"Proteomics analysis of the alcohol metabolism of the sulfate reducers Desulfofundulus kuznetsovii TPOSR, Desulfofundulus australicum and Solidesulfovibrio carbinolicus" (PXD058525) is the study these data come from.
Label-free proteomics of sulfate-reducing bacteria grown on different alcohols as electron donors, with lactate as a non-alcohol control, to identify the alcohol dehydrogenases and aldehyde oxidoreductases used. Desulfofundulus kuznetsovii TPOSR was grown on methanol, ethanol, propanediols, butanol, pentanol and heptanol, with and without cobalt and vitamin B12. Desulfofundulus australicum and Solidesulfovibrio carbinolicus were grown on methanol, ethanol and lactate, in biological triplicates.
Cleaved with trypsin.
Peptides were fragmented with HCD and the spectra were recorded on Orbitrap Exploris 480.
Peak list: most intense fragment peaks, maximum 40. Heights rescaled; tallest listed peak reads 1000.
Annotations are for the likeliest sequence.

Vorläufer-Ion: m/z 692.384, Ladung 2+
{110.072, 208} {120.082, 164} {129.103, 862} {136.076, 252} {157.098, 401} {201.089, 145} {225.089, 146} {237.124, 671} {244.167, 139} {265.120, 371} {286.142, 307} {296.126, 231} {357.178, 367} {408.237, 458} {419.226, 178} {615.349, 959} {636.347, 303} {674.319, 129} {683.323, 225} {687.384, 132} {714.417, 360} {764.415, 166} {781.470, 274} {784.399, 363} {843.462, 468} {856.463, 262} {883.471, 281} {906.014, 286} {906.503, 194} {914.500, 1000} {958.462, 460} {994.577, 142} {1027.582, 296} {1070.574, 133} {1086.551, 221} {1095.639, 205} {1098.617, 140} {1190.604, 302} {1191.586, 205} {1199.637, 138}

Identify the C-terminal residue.
Lysine (K)

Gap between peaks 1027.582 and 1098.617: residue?
Observed 71.035, residue mass 71.037, matched to alanine (A).

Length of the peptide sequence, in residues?
Residues: 15.

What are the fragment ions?
419.23 is y5; 615.35 is y7 +PV; 714.42 is y8 +V; 843.46 is y9 +E; 914.50 is y10 +A; 1027.58 is y11 +L; 1098.62 is y12 +A; 157.10 is b2 +GV; 286.14 is b3 +E; 357.18 is b4 +A; 129.10 is a2; 201.09 is int. EA

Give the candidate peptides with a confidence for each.
GVEALAEVPVASGGK - confident, 99%

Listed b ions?
b2, b3 and b4.